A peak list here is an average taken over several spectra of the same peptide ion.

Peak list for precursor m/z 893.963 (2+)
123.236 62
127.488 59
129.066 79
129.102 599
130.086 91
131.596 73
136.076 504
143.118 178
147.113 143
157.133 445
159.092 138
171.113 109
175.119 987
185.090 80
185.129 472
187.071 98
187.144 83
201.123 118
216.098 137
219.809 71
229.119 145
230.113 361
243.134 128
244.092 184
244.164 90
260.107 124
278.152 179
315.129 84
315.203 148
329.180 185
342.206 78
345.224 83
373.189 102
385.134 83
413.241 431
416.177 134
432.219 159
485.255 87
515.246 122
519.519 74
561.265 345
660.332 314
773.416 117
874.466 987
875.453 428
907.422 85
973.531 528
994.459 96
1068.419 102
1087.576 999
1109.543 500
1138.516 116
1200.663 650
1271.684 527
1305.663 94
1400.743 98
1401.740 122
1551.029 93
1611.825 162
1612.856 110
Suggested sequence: GLTN(deam)EALNVTLVEAGER (0.99)
Modified residues: deamidation on N4
Explained intensity: 58%
Bond coverage: 12 of 16
Source protein: Type II NADH:quinone oxidoreductase (ndh, P00393)
Residues: 203-219
Residues whose order the peaks leave open: G1-L2, T3-N4, A14-E16
Fragment assignments:
y10 1087.576
y1 175.119
y8 874.466
y11 1200.663
y9 973.531
y12 1271.684
internal-AL 185.129
internal-AL-CO 157.133
internal-LVEA 413.241
y5 561.265
y6 660.332
a2 143.118
y4 432.219
internal-VE 229.119
y13+i 1401.740
internal-VT 201.123
y7 773.416
b2 171.113
y13 1400.743
internal-GE 187.071
a3 244.164
internal-AG 129.066
internal-LVE 342.206

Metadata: Organism(s): Escherichia coli. MS/MS fragmentation: HCD.